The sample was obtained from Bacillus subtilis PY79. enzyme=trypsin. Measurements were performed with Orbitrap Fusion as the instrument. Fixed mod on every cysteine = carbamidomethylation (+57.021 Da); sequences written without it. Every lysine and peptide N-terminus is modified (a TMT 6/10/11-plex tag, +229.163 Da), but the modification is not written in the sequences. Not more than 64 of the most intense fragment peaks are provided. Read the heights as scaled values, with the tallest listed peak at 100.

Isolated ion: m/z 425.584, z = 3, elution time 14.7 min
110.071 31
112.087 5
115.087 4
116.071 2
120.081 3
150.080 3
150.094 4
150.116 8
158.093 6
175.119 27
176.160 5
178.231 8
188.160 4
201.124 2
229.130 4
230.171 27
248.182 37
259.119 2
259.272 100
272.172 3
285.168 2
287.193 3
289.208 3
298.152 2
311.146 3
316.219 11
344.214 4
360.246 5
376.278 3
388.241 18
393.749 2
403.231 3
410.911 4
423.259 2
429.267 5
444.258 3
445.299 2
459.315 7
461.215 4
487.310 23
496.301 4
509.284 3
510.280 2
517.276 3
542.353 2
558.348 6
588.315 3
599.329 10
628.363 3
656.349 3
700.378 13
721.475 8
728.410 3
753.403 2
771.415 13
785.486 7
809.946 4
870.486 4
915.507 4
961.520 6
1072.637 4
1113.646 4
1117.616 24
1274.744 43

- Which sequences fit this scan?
  GTVATGRVER (very strong)

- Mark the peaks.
  immonium R-NH3 at 112.09 | y(1)-NH3 at 158.09 | y(1) at 175.12 | cleaved tag at 230.17 | b(1) at 287.19 | a(2) at 360.25 | b(2) at 388.24 | y(3) at 403.23 | y(8) 2+ at 444.26 | a(3) at 459.32 | b(3) at 487.31 | b(4) at 558.35 | y(5)-NH3 at 599.33 | y(6)-NH3 at 700.38 | y(7)-NH3 at 771.42 | y(8)-NH3 at 870.49 | p at 1274.74

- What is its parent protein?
  Elongation factor Tu (tuf, P33166), residues 226 to 235.

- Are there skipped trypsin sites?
  No cut occurred after R7, so the count is 1.